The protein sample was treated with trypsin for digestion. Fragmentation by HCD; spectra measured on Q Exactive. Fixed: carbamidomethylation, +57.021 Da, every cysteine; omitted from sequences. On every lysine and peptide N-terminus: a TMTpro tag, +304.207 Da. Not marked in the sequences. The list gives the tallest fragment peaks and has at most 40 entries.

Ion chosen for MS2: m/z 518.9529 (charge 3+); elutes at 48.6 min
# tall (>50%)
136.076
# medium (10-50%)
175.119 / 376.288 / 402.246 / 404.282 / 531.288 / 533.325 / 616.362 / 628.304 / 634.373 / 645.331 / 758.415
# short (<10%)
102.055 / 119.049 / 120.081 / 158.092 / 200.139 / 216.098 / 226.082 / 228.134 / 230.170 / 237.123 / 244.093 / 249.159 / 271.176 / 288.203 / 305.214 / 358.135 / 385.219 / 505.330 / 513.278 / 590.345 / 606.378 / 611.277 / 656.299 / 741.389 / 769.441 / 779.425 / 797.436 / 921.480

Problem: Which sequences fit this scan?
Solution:
1) VETYLNENLR | 99%

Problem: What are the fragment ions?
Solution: 102.055: E immonium | 136.076: Y immonium | 158.092: y1-NH3 | 175.119: y1 | 200.139: internal-LN-CO | 216.098: internal-NE-CO | 226.082: internal-NE-H2O | 228.134: internal-LN | 244.093: internal-NE | 271.176: y2-NH3 | 288.203: y2 | 305.214: intact tag | 358.135: internal-NEN | 376.288: a1 | 385.219: y3-NH3 | 402.246: y3 | 404.282: b1 | 505.330: a2 | 513.278: precursor-NH3^3 | 531.288: y4 | 533.325: b2 | 606.378: a3 | 616.362: b3-H2O | 628.304: y5-NH3 | 634.373: b3 | 645.331: y5 | 741.389: y6-NH3 | 758.415: y6 | 769.441: a4 | 779.425: b4-H2O | 797.436: b4 | 921.480: y7

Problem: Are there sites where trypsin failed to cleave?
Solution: Missed sites: 0.